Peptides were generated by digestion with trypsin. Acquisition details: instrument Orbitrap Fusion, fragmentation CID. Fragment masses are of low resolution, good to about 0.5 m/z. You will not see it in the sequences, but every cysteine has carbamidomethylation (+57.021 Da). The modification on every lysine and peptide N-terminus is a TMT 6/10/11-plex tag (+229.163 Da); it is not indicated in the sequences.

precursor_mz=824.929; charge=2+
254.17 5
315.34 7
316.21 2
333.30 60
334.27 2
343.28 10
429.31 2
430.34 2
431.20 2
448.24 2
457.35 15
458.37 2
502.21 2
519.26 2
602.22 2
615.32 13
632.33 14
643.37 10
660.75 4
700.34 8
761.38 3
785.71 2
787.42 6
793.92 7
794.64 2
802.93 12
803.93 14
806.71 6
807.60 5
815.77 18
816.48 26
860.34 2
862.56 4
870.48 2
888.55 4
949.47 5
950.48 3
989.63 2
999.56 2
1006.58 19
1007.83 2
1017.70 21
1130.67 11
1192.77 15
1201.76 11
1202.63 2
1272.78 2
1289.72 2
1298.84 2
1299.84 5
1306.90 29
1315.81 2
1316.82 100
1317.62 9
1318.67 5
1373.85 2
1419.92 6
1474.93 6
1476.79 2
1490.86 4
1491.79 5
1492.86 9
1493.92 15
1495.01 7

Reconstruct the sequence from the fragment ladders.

The neutral mass is 1647.843 Da for the 2+ precursor at m/z 824.929.

y series from the C-terminal end, starting value H2O + H+ (19.018):
y? 333.30: +314.28 = tentatively Q + W, order unknown
y? 448.24: +114.94 = D
y? 519.26: +71.02 = A
y? 632.33: +113.07 = L/I
y? 761.38: +129.05 = E
y? 862.56: +101.18 = T
y? 949.47: +86.91 = S
y? 1006.58: +57.11 = G
y? 1192.77: +186.19 = W
y? 1306.90: +114.13 = N
Remainder from the last y ion to MH+: 341.95 = L/I with the terminal +229.16

The b ladder begins at 1.007 (a proton) and is read from the N-terminus:
b1 343.28: +342.27 = L/I with the terminal +229.16
b2 457.35: +114.07 = N
b3 643.37: +186.02 = W
b4 700.34: +56.97 = G
b5 787.42: +87.08 = S
b6 888.55: +101.13 = T
b7 1017.70: +129.15 = E
b8 1130.67: +112.97 = L/I
b9 1201.76: +71.09 = A
b10 1316.82: +115.06 = D
b11 1373.85: +57.03 = G
b12 1474.93: +101.08 = T
Gap between the last b ion and the whole peptide (MH+, less water): 155.91 = R

We match the spectrum to LNWGSTELADGTR, calculated mass 1647.842 Da. The steps do not tell L from I, so the letters chosen there are not shown by the ladders.

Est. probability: 99%
Peak identities: 333.30: y3; 448.24: y4; 519.26: y5; 632.33: y6; 761.38: y7; 862.56: y8; 949.47: y9; 1006.58: y10; 1192.77: y11; 1306.90: y12; 343.28: b1; 457.35: b2; 643.37: b3; 700.34: b4; 787.42: b5; 888.55: b6; 1017.70: b7; 1130.67: b8; 1201.76: b9; 1316.82: b10; 1373.85: b11; 1474.93: b12; 430.34: y4-H2O; 431.20: y4-NH3; 1289.72: y12-NH3; 870.48: b6-H2O; 999.56: b7-H2O; 1298.84: b10-H2O; 1299.84: b10-NH3; 429.31: a2; 615.32: a3 or y6-NH3; 815.77: p-H2O(2+); 458.37: b2 13C; 950.48: y9 13C; 1202.63: b9 13C; 1317.62: b10 13C